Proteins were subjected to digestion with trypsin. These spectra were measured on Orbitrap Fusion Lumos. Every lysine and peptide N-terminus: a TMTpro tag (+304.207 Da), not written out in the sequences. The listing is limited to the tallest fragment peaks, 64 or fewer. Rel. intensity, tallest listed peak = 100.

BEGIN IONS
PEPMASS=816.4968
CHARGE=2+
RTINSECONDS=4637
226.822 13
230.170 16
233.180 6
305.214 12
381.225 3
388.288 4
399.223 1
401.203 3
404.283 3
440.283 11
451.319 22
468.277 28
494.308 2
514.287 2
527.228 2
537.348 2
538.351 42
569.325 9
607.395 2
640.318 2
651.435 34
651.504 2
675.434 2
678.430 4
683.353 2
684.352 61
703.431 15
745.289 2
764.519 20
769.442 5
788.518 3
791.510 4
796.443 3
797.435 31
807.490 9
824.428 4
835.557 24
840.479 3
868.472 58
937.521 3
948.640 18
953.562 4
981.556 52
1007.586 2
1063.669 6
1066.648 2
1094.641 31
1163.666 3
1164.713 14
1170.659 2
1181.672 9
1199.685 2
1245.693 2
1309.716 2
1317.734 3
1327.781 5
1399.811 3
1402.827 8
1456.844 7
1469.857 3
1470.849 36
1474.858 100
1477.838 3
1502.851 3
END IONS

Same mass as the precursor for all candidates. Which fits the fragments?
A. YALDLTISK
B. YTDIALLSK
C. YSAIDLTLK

Option B. Matched b and y ion counts: 8 for A, 16 for B and 4 for C.

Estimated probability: 0.99
Peak annotations:
305.214 → cleaved tag
401.203 → int(TDIA)
440.283 → a1+
451.319 → y1+
468.277 → b1+
538.351 → y2+
569.325 → b2+
651.435 → y3+
684.352 → b3+
764.519 → y4+
769.442 → a4+
797.435 → b4+
807.490 → precursor-H2O++
835.557 → y5+
840.479 → a5+
868.472 → b5+
948.640 → y6+
953.562 → a6+
981.556 → b6+
1063.669 → y7+
1066.648 → a7+
1094.641 → b7+
1163.666 → b8-H2O+
1164.713 → y8+
1181.672 → b8+